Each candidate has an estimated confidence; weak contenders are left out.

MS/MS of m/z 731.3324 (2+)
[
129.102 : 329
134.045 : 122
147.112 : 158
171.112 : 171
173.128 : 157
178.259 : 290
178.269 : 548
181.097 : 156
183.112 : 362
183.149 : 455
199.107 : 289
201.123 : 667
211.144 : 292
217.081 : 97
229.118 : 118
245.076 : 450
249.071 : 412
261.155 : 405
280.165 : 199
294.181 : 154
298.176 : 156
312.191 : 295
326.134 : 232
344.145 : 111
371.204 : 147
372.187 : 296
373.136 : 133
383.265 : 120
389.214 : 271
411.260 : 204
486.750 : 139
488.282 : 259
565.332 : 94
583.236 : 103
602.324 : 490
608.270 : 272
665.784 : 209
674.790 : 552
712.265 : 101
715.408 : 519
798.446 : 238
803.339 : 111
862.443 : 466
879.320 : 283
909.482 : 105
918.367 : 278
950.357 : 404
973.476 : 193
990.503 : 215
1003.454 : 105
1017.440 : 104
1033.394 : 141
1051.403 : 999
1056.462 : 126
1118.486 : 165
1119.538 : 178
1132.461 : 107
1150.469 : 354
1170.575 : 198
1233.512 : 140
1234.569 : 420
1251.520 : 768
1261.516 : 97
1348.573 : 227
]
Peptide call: LPTVTAKEDEEDD [near certain, 99%]
Molecular formula: C60H96N14O28; Calculated monoisotopic mass: 1460.6518 Da; Precursor error: -1.1 ppm; From protein: A-type potassium channel modulatory protein DPP6 (DPP6, A0A2I3MY52); Neutral mass: 1460.650 Da
Annotated peaks:
[
129.102 : 329 ?
134.045 : 122 y1
147.112 : 158 ?
171.112 : 171 ?
173.128 : 157 ?
178.259 : 290 ?
178.269 : 548 ?
181.097 : 156 ?
183.112 : 362 ?
183.149 : 455 a2
199.107 : 289 ?
201.123 : 667 ?
211.144 : 292 b2
217.081 : 97 ?
229.118 : 118 ?
245.076 : 450 ?
249.071 : 412 y2
261.155 : 405 ?
280.165 : 199 internal PTV-H2O
294.181 : 154 b3-H2O
298.176 : 156 internal PTV
312.191 : 295 b3
326.134 : 232 ?
344.145 : 111 ?
371.204 : 147 ?
372.187 : 296 ?
373.136 : 133 ?
383.265 : 120 a4
389.214 : 271 ?
411.260 : 204 b4
486.750 : 139 ?
488.282 : 259 ?
565.332 : 94 b6-H2O
583.236 : 103 ?
602.324 : 490 ?
608.270 : 272 ?
665.784 : 209 y12-H2O 2+
674.790 : 552 y12 2+
712.265 : 101 ?
715.408 : 519 ?
798.446 : 238 ?
803.339 : 111 ?
862.443 : 466 ?
879.320 : 283 y7
909.482 : 105 ?
918.367 : 278 ?
950.357 : 404 y8
973.476 : 193 ?
990.503 : 215 ?
1003.454 : 105 ?
1017.440 : 104 ?
1033.394 : 141 y9-H2O
1051.403 : 999 y9
1056.462 : 126 ?
1118.486 : 165 ?
1119.538 : 178 ?
1132.461 : 107 y10-H2O
1150.469 : 354 y10
1170.575 : 198 ?
1233.512 : 140 y11-H2O
1234.569 : 420 ?
1251.520 : 768 y11
1261.516 : 97 ?
1348.573 : 227 y12
]
Further peaks fit a co-eluting peptide: EVDEQM[Oxidation]LNVQNK [z=2] - y1 (147.112); b2 (229.118); y2 (261.155); b3 (344.145); y3 (389.214); y4 (488.282); y5 (602.324); y6 (715.408); y7 (862.443); y8 (990.503); y9 (1119.538); y10 (1234.569)

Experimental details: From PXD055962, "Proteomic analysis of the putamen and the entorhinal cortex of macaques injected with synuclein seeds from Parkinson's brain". Putamen and entorhinal cortex patches lysed in RIPA; 5 µg protein short SDS-PAGE, in-gel trypsin digestion, peptide extraction; label-free LC-MS/MS on Orbitrap Fusion Lumos. The protease here was trypsin. Instrument = Orbitrap Fusion Lumos; fragmentation = HCD.